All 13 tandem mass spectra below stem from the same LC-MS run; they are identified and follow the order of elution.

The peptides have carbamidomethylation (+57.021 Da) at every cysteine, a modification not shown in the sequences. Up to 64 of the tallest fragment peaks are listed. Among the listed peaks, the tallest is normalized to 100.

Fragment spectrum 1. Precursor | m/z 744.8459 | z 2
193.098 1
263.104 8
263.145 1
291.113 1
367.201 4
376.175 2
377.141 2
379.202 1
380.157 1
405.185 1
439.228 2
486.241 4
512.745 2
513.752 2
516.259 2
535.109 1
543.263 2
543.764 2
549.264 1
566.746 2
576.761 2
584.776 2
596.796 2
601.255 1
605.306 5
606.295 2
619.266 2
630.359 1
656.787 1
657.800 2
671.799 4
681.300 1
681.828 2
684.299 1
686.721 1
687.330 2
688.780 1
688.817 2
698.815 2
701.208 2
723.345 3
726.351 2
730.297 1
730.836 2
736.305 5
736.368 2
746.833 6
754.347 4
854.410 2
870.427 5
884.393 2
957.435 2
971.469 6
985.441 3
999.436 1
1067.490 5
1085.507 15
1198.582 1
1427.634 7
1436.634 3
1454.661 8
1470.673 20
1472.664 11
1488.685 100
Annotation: 486.241 -> y8++; 605.306 -> y5; 619.266 -> b5; 671.799 -> b11++; 730.297 -> b6-NH3; 870.427 -> y7; 884.393 -> b7; 971.469 -> y8; 985.441 -> b8; 1488.685 -> parent
Matches:
* [Acetyl]-M[Oxidation]NITTQHTGHYK (90%)
Molecular formula: C63H97N19O21S; Theoretical neutral mass: 1487.6827 Da; Bonds covered: 5 of 11; Neutral mass: 1487.677 Da

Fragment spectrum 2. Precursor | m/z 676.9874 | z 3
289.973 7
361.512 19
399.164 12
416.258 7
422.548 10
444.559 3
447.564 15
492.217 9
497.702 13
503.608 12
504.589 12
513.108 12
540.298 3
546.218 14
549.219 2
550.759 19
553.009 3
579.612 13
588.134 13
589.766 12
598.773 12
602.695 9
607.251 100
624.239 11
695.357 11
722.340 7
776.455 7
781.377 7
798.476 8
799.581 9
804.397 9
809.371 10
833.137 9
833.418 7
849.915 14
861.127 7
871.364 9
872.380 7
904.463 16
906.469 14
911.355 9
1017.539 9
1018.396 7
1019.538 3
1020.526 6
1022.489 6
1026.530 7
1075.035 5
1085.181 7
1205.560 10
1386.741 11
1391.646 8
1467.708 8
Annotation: 399.164 -> b6++; 492.217 -> y4; 497.702 -> b9-H2O++; 546.218 -> b4; 589.766 -> b11-H2O++; 598.773 -> b11++; 607.251 -> y5; 833.418 -> y7; 904.463 -> y8; 911.355 -> b8; 1017.539 -> y9
Matches:
* CKPCHNGGTLALLDGQCK (90%)
Molecular formula: C82H137N27O27S3; Theoretical neutral mass: 2027.9339 Da; Bonds covered: 8 of 17; Protein match: Complement component C9 (c9, A0A8C9X220); Neutral mass: 2027.940 Da

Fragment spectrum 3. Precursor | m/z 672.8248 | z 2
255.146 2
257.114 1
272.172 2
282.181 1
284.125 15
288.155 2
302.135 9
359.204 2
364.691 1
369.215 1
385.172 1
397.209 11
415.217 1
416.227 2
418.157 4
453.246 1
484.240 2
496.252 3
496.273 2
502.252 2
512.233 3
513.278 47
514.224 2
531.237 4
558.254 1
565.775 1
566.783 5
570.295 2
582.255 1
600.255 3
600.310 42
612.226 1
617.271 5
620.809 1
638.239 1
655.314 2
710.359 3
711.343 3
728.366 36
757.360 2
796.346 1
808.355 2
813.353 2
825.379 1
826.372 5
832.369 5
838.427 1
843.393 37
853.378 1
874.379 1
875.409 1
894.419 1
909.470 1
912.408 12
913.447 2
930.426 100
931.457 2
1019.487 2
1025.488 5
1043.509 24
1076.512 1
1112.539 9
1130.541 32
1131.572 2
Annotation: 255.146 -> y2-NH3; 272.172 -> y2; 284.125 -> b3-H2O; 288.155 -> SLS internal; 302.135 -> b3; 359.204 -> y3; 364.691 -> y7++; 397.209 -> b4-H2O; 415.217 -> b4; 416.227 -> y4; 418.157 -> SDQS internal; 484.240 -> b5-H2O; 496.252 -> y5-NH3; 502.252 -> b5; 513.278 -> y5; 565.775 -> y11++; 600.310 -> y6; 617.271 -> b6; 710.359 -> y7-H2O; 711.343 -> y7-NH3; 728.366 -> y7; 825.379 -> y8-H2O; 826.372 -> y8-NH3; 832.369 -> b8; 843.393 -> y8; 930.426 -> y9; 1025.488 -> y10-H2O; 1043.509 -> y10; 1112.539 -> y11-H2O; 1130.541 -> y11
Matches:
* DVSLSDQSPGSPR (99%)
Molecular formula: C54H89N17O23; Theoretical neutral mass: 1343.6317 Da; Bonds covered: 10 of 12; Protein match: Serpin peptidase inhibitor, clade G (C1 inhibitor), member 1 (serping1, A0A8C9Z060); Neutral mass: 1343.635 Da

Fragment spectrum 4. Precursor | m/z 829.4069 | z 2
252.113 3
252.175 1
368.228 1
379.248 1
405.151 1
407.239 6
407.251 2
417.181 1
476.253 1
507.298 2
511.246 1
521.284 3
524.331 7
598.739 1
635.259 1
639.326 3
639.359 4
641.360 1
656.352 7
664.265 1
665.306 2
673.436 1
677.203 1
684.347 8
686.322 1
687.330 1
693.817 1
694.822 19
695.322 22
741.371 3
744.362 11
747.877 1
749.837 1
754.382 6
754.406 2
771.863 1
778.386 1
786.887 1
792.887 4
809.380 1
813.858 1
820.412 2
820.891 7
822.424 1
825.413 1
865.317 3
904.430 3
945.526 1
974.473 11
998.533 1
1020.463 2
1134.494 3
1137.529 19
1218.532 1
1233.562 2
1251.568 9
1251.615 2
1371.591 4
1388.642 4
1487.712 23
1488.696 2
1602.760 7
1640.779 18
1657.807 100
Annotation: 252.175 -> b3-H2O; 379.248 -> a4; 407.239 -> b4; 507.298 -> y4-NH3; 521.284 -> b5; 524.331 -> y4; 639.359 -> y5; 656.352 -> a6; 684.347 -> b6; 694.822 -> y11++; 695.322 -> y11++ 13C; 741.371 -> b7; 744.362 -> y12++; 754.382 -> y6; 820.412 -> parent-H2O++; 820.891 -> parent-NH3++; 904.430 -> b8; 974.473 -> y8; 1134.494 -> b10; 1137.529 -> y9; 1233.562 -> y10-H2O; 1251.568 -> y10; 1371.591 -> y11-NH3; 1388.642 -> y11; 1487.712 -> y12; 1657.807 -> parent
Matches:
* AVVHNYGYDDLHVR (99%)
Molecular formula: C74H108N22O22; Theoretical neutral mass: 1656.8009 Da; Bonds covered: 9 of 13; Protein match: Complement component c3b, tandem duplicate 2 (LOC116065646, A0A8C9XMR8); Neutral mass: 1656.799 Da

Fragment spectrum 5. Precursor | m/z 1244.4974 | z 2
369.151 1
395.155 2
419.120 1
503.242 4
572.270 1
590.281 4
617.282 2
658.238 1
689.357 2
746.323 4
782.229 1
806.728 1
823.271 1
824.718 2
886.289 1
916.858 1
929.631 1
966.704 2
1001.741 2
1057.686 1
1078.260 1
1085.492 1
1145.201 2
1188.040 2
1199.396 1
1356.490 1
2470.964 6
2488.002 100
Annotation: 503.242 -> y4; 572.270 -> b5-H2O; 590.281 -> b5; 617.282 -> y5; 689.357 -> b6; 746.323 -> y6; 2488.002 -> parent
Matches:
* SPYIEVSDNQCMCSAENPACR (90%)
Molecular formula: C98H154N30O38S4; Theoretical neutral mass: 2486.9923 Da; Bonds covered: 5 of 20; Protein match: Fibulin 5 (fbln5, A0A8D0CPB4); Neutral mass: 2486.980 Da

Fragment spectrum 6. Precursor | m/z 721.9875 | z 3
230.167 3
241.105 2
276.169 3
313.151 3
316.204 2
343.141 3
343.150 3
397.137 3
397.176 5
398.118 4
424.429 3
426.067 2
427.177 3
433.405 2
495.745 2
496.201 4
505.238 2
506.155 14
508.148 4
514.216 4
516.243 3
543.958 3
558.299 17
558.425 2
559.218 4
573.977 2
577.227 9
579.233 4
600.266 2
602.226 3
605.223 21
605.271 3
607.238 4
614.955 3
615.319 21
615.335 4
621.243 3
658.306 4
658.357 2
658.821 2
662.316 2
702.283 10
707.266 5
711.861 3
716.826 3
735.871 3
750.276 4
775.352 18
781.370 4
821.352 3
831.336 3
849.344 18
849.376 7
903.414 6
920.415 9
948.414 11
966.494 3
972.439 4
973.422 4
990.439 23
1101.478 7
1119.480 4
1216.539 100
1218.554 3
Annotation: 276.169 -> y2; 506.155 -> b4; 558.299 -> y5; 577.227 -> a5; 602.226 -> PESQC internal; 605.223 -> b5; 615.319 -> y6; 658.306 -> y12++; 702.283 -> b6; 775.352 -> y7; 821.352 -> a7; 831.336 -> b7-H2O; 849.344 -> b7; 903.414 -> y8; 920.415 -> a8; 948.414 -> b8; 972.439 -> y9-H2O; 973.422 -> y9-NH3; 990.439 -> y9; 1101.478 -> y10-H2O; 1119.480 -> y10; 1216.539 -> y11
Matches:
* CTDEVPFVPESQCGPGQTR (99%)
Molecular formula: C89H138N26O33S2; Theoretical neutral mass: 2162.9361 Da; Bonds covered: 12 of 18; Protein match: Complement component 6, duplicate 2 (LOC116034818, A0A8D0DE00); Neutral mass: 2162.941 Da

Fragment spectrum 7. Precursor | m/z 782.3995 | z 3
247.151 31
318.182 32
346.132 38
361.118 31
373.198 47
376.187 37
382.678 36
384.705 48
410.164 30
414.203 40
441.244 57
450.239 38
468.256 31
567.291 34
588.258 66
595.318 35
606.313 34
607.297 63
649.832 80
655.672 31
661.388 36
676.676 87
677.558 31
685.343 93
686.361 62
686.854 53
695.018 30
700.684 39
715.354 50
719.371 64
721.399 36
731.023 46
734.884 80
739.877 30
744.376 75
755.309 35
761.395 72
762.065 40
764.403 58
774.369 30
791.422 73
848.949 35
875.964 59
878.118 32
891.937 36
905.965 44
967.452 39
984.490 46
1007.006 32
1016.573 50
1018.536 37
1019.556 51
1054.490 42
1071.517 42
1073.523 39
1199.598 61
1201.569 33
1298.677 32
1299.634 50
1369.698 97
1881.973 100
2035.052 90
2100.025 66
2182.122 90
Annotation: 318.182 -> b3; 361.118 -> CEA internal; 441.244 -> NNLV internal; 649.832 -> y11++; 676.676 -> y18+++; 685.343 -> y12++; 719.371 -> y6; 734.884 -> y13++; 791.422 -> y14++; 967.452 -> y8-NH3; 984.490 -> y8; 1054.490 -> y9-NH3; 1071.517 -> y9; 1199.598 -> y10; 1298.677 -> y11; 1369.698 -> y12; 2035.052 -> y19-CH4SO; 2100.025 -> b19; 2182.122 -> y20-CH4SO
Matches:
* VFAM[Oxidation]ANNLVAVQSQHICEAVK (99%)
Molecular formula: C101H165N29O31S2; Theoretical neutral mass: 2344.1668 Da; Bonds covered: 10 of 20; Protein match: Complement C3-like (LOC116042833, A0A8C9WYS2); Neutral mass: 2344.177 Da

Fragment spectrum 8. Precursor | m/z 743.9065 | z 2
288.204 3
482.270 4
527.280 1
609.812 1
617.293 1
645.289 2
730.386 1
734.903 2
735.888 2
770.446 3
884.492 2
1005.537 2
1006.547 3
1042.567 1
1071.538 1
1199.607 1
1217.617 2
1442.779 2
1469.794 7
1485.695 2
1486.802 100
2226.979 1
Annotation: 288.204 -> y2; 482.270 -> b4; 734.903 -> parent-H2O++; 884.492 -> b8; 1005.537 -> y8; 1199.607 -> b10; 1217.617 -> y10; 1486.802 -> parent
Matches:
* RLPDSLTTWEIR (90%)
Molecular formula: C66H107N19O20; Theoretical neutral mass: 1485.7940 Da; Bonds covered: 4 of 11; Protein match: Complement component 5 (c5, A0A8C9XJE4); Neutral mass: 1485.798 Da

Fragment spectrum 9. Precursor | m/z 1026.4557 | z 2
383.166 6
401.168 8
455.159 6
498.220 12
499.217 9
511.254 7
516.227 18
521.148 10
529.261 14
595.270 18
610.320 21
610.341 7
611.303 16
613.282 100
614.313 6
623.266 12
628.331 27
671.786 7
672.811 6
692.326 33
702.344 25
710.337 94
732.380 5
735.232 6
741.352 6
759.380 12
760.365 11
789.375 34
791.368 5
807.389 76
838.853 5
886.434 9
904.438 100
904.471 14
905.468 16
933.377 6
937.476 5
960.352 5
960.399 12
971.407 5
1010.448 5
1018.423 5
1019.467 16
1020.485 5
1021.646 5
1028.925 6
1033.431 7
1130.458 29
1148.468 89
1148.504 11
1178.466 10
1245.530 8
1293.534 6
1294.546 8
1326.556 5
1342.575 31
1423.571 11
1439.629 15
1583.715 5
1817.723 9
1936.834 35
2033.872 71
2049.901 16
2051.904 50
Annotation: 401.168 -> y4-H2O; 498.220 -> y5-H2O; 511.254 -> b5-H2O; 516.227 -> y5; 521.148 -> MCND internal; 529.261 -> b5; 595.270 -> y6-H2O; 610.320 -> b6-H2O; 611.303 -> b6-NH3; 613.282 -> y6; 628.331 -> b6; 692.326 -> y7-H2O; 710.337 -> y7; 741.352 -> b7-H2O; 789.375 -> y8-H2O; 807.389 -> y8; 886.434 -> y9-H2O; 904.438 -> y9; 1019.467 -> y10; 1033.431 -> b9; 1130.458 -> b10-H2O; 1148.468 -> b10; 1245.530 -> b11; 1293.534 -> y12; 1294.546 -> y12 13C; 1342.575 -> b12; 1439.629 -> b13; 1936.834 -> b18; 2051.904 -> parent
Matches:
* QSVVDVMCNDPPPPPTDSP (99%)
Molecular formula: C86H134N22O32S2; Theoretical neutral mass: 2050.8976 Da; Bonds covered: 10 of 18; Protein match: VWFA domain-containing protein (A0A8C9XHF1); Neutral mass: 2050.897 Da

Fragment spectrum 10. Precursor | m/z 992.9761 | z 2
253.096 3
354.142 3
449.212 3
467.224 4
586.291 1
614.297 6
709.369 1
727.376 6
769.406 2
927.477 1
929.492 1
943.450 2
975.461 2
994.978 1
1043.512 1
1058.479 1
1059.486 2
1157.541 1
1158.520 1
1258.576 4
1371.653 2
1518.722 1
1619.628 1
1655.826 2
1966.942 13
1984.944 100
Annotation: 253.096 -> b2; 354.142 -> b3; 449.212 -> b4-H2O; 467.224 -> b4; 614.297 -> b5; 709.369 -> b6-H2O; 727.376 -> b6; 769.406 -> y7; 927.477 -> y9; 943.450 -> b8; 1058.479 -> b9; 1059.486 -> b9 13C; 1157.541 -> y11; 1258.576 -> y12; 1371.653 -> y13; 1518.722 -> y14; 1984.944 -> parent
Matches:
* DHTLFLTDDGTTSLSSFK (99%)
Molecular formula: C87H133N21O32; Theoretical neutral mass: 1983.9426 Da; Bonds covered: 9 of 17; Protein match: Very low-density lipoprotein receptor-like (lrp13, A0A8C9ZWA4); Neutral mass: 1983.938 Da

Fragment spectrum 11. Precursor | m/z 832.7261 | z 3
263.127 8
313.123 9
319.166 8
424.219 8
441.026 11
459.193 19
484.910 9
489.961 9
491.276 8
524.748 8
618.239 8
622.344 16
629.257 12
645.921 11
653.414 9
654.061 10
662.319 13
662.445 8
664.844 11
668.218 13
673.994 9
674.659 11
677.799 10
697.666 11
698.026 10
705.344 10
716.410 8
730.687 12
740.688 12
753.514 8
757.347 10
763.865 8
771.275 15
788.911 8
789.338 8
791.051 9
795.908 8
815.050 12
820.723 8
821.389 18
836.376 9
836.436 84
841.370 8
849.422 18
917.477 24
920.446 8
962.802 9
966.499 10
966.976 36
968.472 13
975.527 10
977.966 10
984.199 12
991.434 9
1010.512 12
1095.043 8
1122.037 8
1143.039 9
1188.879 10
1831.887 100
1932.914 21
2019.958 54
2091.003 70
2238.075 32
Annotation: 319.166 -> y6-NH3++; 459.193 -> b4-H2O; 491.276 -> y5; 664.844 -> y12-H2O++; 836.436 -> y15++; 966.976 -> y17++; 975.527 -> y9; 1831.887 -> y16; 1932.914 -> y17; 2019.958 -> y18; 2091.003 -> y19; 2238.075 -> y20
Matches:
* EEFASTCPIDEEIHIAYSSVAK (90%)
Molecular formula: C109H166N26O39S; Theoretical neutral mass: 2495.1526 Da; Bonds covered: 8 of 21; Protein match: Chloride intracellular channel protein (clic1, A0A8C9XJZ6); Neutral mass: 2495.156 Da

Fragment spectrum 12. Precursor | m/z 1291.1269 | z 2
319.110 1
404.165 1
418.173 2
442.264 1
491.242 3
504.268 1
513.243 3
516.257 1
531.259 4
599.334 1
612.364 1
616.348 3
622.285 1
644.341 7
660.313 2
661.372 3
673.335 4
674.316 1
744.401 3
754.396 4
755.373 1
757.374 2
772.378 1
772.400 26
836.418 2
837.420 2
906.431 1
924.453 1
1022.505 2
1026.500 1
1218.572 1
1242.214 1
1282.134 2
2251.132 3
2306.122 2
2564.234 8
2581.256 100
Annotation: 418.173 -> b4; 442.264 -> SLLQ internal; 491.242 -> y4; 513.243 -> b5-H2O; 531.259 -> b5; 616.348 -> a6; 622.285 -> y5; 644.341 -> b6; 744.401 -> a7; 754.396 -> b7-H2O; 755.373 -> b7-NH3; 772.400 -> b7; 836.418 -> y7; 1022.505 -> y9; 1282.134 -> parent-H2O++; 2251.132 -> y20; 2306.122 -> b21; 2581.256 -> parent
Matches:
* VCASLLQPSETLEMSVTLMSQEK (90%)
Molecular formula: C108H185N27O39S3; Theoretical neutral mass: 2580.2485 Da; Bonds covered: 10 of 22; Protein match: Alpha-2-macroglobulin-like (LOC116038988, A0A8C9XM70); Neutral mass: 2580.239 Da

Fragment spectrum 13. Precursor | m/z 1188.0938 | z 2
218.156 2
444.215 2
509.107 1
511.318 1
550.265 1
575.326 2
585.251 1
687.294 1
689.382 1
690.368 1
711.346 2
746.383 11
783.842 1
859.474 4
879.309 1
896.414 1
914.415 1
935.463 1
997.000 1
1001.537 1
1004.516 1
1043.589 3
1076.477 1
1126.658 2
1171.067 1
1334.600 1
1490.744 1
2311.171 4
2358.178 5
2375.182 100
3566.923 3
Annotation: 511.318 -> y5-CH4SO; 575.326 -> y5; 746.383 -> y7; 859.474 -> y8; 1004.516 -> y19++; 1043.589 -> y10; 1076.477 -> b9; 2375.182 -> parent
Matches:
* YFGNFGNLYNAAAILGNPM[Oxidation]IAK (90%)
Molecular formula: C110H163N27O30S; Theoretical neutral mass: 2374.1780 Da; Bonds covered: 6 of 21; Protein match: Hemoglobin beta embryonic-1.1 (LOC116059737, A0A8C9WZA4); Neutral mass: 2374.173 Da

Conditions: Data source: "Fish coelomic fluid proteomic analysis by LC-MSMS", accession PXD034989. The study characterises the proteome of rainbow trout coelomic fluid and looks for proteins that explain why salmonid eggs stay viable after ovulation. Coelomic fluid from three salmonid species was compared with ovarian fluid from non-salmonid fishes. Rainbow trout coelomic fluid was also fractionated by gel filtration and anion exchange, and the fractions that preserved egg viability were analysed. Proteins were digested with trypsin. Which instrument? timsTOF Pro.